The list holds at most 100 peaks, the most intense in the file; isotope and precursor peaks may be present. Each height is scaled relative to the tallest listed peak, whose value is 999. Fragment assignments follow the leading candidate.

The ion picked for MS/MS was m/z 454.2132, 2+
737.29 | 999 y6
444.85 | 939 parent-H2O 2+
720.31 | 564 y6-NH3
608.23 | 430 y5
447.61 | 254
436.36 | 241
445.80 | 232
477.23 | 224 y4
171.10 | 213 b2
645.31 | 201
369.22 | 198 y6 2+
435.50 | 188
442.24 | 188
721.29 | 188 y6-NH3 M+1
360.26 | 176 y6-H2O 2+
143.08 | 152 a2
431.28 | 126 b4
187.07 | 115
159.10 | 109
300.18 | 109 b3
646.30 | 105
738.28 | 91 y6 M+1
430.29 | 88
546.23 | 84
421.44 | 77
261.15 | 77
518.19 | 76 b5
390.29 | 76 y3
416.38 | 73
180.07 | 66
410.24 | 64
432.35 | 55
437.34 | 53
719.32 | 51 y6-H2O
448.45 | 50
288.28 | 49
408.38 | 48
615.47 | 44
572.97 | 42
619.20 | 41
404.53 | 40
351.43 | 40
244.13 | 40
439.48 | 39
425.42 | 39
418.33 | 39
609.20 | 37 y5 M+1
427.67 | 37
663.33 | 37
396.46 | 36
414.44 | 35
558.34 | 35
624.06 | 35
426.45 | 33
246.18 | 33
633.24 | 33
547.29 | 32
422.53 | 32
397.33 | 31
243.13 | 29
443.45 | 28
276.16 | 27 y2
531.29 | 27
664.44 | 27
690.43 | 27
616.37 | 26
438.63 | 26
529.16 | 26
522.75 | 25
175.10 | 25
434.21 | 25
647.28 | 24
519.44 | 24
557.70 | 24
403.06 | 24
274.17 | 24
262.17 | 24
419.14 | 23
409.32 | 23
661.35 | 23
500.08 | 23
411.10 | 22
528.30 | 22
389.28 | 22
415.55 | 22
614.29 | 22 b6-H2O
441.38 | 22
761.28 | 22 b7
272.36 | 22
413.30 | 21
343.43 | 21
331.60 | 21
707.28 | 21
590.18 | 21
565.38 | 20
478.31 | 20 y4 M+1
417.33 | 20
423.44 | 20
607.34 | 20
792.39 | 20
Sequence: GIEMSNEK (confidence 99%)
PTMs: none; Theoretical neutral mass: 906.4117 Da; Error: +0.2 ppm; Share of listed intensity explained: 54%; Backbone bonds with an ion: 6 of 7; Order not shown by the fragments: G1-I2

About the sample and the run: The analysed material came from Magallana gigas. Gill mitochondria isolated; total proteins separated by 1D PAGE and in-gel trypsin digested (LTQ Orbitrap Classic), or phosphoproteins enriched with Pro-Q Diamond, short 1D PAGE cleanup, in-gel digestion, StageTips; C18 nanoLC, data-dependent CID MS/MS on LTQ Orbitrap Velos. The sample: material: gill mitochondria; extract: phosphoprotein-enriched mitochondrial proteins. Digestion: trypsin. The fragment scans are low resolution (about ±0.5 m/z).